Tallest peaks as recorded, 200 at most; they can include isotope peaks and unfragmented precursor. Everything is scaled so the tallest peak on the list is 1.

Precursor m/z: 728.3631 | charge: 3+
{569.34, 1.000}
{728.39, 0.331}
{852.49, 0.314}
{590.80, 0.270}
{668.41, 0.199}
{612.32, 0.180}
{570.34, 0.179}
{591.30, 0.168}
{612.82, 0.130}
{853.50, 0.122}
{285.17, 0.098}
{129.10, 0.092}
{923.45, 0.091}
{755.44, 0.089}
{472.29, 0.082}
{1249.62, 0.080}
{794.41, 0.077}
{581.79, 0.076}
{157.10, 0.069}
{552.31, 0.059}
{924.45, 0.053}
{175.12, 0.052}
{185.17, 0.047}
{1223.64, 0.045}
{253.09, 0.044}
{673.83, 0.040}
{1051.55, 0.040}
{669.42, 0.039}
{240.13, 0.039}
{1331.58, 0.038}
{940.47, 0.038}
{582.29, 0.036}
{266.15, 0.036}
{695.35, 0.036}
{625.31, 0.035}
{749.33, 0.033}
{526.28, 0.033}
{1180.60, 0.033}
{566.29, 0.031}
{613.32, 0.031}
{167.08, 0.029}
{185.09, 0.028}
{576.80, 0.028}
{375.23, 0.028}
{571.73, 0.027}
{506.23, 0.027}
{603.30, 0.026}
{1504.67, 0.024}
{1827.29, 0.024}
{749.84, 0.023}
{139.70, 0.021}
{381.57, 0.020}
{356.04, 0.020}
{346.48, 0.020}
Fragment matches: 175.12: y1 +R | 375.23: y3 +TV | 472.29: y4 +P | 569.34: y5 +P | 285.17: y5 2+ | 668.41: y6 +V | 755.44: y7 +S | 852.49: y8 +P | 695.35: y12 2+ | 566.29: b5 | 794.41: b7 +LD | 923.45: b8 +E | 1051.55: b9 +K | 526.28: b9 2+ | 1180.60: b10 +E | 590.80: b10 2+ | 1331.58: b11 +C(triox) | 552.31: y5-NH3 | 581.79: b10-H2O 2+ | 749.33: b13-H2O 2+ | 185.17: a2 | 157.10: int. PS-CO | 167.08: int. PS-H2O | 185.09: int. PS | 253.09: int. DH | 570.34: y5 isotope | 582.29: b10-H2O 2+ isotope | 591.30: b10 2+ isotope | 669.42: y6 isotope | 749.84: b13-H2O 2+ isotope | 853.50: y8 isotope | 924.45: b8 isotope
Likeliest peptide: VIDHTLDEKEC(triox)PSVPPTVR
Posterior probability: 90%
Modified residues: trioxidation on C11; Share of listed intensity explained: 73%; From protein: Succinate dehydrogenase [ubiquinone] flavoprotein subunit, mitochondrial (SDH1, Q00711); Precursor neutral mass: 2182.067 Da; Stretches of unproven order: V1-T5, L6-D7, T17-V18

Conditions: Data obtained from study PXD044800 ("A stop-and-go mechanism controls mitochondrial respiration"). The sample is from Saccharomyces cerevisiae. Sample details: material: mitochondria. Cleavage enzyme: trypsin. For these measurements the instrument was Orbitrap Exploris 480.